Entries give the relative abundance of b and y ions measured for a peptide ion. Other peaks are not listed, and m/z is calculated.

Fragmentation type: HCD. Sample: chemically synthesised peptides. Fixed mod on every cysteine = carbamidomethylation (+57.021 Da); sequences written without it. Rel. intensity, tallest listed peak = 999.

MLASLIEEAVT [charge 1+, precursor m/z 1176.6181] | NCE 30
316.169	40	b3
403.201	80	b4
516.285	370	b5
629.369	330	b6
758.412	240	b7
887.454	470	b8
958.491	999	b9
1057.560	500	b10

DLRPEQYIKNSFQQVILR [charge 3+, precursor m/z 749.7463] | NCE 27
175.119	215	y1
229.118	46	b2
288.203	169	y2
370.190	92	b6(2+)
378.740	15	y6(2+)
385.219	215	b3
401.287	169	y3
451.722	169	b7(2+)
452.274	15	y7(2+)
500.355	169	y4
508.264	46	b8(2+)
552.812	46	y9(2+)
572.311	31	b9(2+)
611.315	123	b5
616.859	400	y10(2+)
628.414	307	y5
629.333	307	b10(2+)
672.849	169	b11(2+)
673.401	77	y11(2+)
739.373	400	b6
746.383	61	b12(2+)
756.473	523	y6
810.412	61	b13(2+)
818.962	46	y13(2+)
874.442	138	b14(2+)
902.437	630	b7
903.541	415	y7
923.976	92	b15(2+)
932.010	169	y15(2+)
980.518	46	b16(2+)
990.573	507	y8
1015.521	999	b8
1037.060	46	b17(2+)
1104.616	953	y9
1143.616	169	b9
1232.711	307	y10
1345.795	31	y11

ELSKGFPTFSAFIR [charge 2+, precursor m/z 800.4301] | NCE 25
635.851	285	y11(2+)
662.351	428	b6
679.367	428	y12(2+)
938.509	999	y8
1142.599	571	y10

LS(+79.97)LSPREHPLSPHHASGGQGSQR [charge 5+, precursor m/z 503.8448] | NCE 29
175.119	130	y1
195.608	60	y3(2+)
224.119	40	y4(2+)
281.090	20	b2
288.148	30	y5(2+)
303.178	230	y2
390.210	270	y3
447.231	999	y4
492.734	70	y10(2+)
505.919	90	y15(3+)
561.263	80	y11(2+)
575.290	130	y5
609.790	60	y12(2+)
653.306	90	y13(2+)
689.333	60	y7
709.848	40	y14(2+)
758.374	70	y15(2+)
776.365	160	y8
847.402	80	y9
984.461	40	y10

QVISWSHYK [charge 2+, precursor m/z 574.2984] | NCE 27
147.113	113	y1
228.134	536	b2
310.176	278	y2
341.218	113	b3
360.677	31	y5(2+)
404.193	309	y6(2+)
428.250	21	b4
447.235	144	y3
460.735	268	y7(2+)
501.246	72	b8(2+)
510.269	41	y8(2+)
534.267	463	y4
720.346	350	y5
807.378	968	y6
920.462	999	y7
1001.484	31	b8
1019.531	51	y8

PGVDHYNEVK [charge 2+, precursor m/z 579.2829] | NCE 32
147.113	959	y1
155.081	639	b2
246.181	689	y2
254.150	280	b3
369.177	460	b4
392.175	260	b7(2+)
395.198	60	y6(2+)
452.712	80	y7(2+)
456.696	819	b8(2+)
489.267	230	y4
502.246	190	y8(2+)
506.236	380	b5
530.757	519	y9(2+)
652.330	300	y5
669.299	210	b6
783.342	90	b7
789.389	500	y6
904.416	490	y7
912.385	999	b8
1003.484	150	y8
1011.453	360	b9
1060.506	529	y9

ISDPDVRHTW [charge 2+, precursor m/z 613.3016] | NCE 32
201.123	120	b2
205.097	769	y1
306.145	370	y2
316.150	90	b3
349.690	90	y5(2+)
443.204	60	y3
455.730	919	y7(2+)
460.733	40	b8(2+)
511.257	50	b9(2+)
513.244	160	y8(2+)
556.760	180	y9(2+)
599.305	120	y4
698.373	579	y5
783.400	40	b7
813.400	160	y6
910.453	999	y7
920.458	100	b8
1025.480	200	y8
1112.512	330	y9

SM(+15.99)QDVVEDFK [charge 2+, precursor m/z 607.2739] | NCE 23
147.113	170	y1
235.075	599	b2
294.181	280	y2
363.133	120	b3
409.208	150	y3
478.160	130	b4
490.240	70	y8(2+)
538.251	270	y4
563.758	180	y9(2+)
577.229	160	b5
637.319	360	y5
676.297	100	b6
736.388	170	y6
805.340	60	b7
851.415	410	y7
920.367	80	b8
979.473	999	y8

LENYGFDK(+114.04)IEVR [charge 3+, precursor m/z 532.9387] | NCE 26
175.119	120	y1
243.134	559	b2
258.661	30	y4(2+)
274.187	250	y2
357.177	120	b3
379.730	150	y5(2+)
403.230	490	y3
437.243	130	y6(2+)
510.777	100	y7(2+)
516.314	450	y4
520.240	40	b4
539.288	260	y8(2+)
541.251	30	b8(2+)
577.262	40	b5
620.820	470	y9(2+)
662.314	10	b10(2+)
677.841	999	y10(2+)
724.330	40	b6
742.362	490	y11(2+)
758.452	90	y5
839.357	60	b7
873.479	140	y6
1020.547	60	y7
1077.569	190	y8
1081.495	50	b8
1240.632	10	y9

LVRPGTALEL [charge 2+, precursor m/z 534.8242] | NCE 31
132.102	270	y1
213.160	30	b2
261.145	60	y2
348.214	100	b7(2+)
369.261	180	b3
374.229	20	y3
404.756	90	b8(2+)
469.277	60	b9(2+)
624.383	90	b6
695.420	919	b7
700.388	40	y7
808.504	999	b8
856.489	100	y8
937.547	559	b9
955.557	30	y9

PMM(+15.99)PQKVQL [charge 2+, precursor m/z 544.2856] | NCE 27
132.102	143	y1
229.101	518	b2
260.160	214	y2
359.229	54	y3
376.136	820	b3
414.709	71	b7(2+)
430.239	71	y7(2+)
478.738	178	b8(2+)
487.324	89	y4
495.759	71	y8(2+)
601.247	178	b5
712.435	999	y6
828.411	214	b7
859.471	357	y7
990.511	125	y8